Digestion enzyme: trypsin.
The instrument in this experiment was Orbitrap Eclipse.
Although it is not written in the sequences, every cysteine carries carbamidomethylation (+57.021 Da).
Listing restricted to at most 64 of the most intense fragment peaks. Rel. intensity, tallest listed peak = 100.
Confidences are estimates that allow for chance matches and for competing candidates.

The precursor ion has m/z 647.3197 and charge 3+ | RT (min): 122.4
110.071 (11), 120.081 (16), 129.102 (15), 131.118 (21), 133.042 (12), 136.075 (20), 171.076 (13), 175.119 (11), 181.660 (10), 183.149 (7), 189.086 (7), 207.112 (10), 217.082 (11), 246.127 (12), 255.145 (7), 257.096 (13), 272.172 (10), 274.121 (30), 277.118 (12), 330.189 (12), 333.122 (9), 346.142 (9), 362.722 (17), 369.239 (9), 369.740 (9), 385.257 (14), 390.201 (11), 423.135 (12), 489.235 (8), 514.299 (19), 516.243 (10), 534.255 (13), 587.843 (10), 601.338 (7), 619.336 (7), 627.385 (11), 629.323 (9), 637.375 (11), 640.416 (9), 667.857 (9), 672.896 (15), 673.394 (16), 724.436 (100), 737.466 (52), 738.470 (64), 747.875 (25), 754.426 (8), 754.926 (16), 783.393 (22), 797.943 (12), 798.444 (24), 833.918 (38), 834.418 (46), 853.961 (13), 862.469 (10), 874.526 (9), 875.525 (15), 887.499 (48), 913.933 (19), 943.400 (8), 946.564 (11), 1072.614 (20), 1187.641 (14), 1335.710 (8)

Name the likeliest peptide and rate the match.
LCTACFDGKYPIELPR
Reliability: 0.99

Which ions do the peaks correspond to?
175.119: y1 +R, 272.172: y2 +P, 385.257: y3 +L, 514.299: y4 +E, 627.385: y5 +I, 724.436: y6 +P, 362.722: y6++, 887.499: y7 +Y, 1072.614: y9 +GK, 1187.641: y10 +D, 667.857: y11++ +F, 747.875: y12++ +C, 783.393: y13++ +A, 833.918: y14++ +T, 913.933: y15++ +C, 274.121: b2 +LC, 255.145: y2-NH3, 246.127: a2, 333.122: int. CTA, 423.135: int. CFD, 120.081: imm(F), 133.042: imm(C(cam)), 136.075: imm(Y), 834.418: y14++ isotope

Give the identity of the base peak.
That peak, m/z 724.436, is y6: the last 6 residues (PIELPR), charge 1+.

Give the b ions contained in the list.
b2.

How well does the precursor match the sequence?
Taking 647.3183 as the calculated m/z, the error equals +2.1 ppm.

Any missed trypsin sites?
Yes: after K9 (1 in all).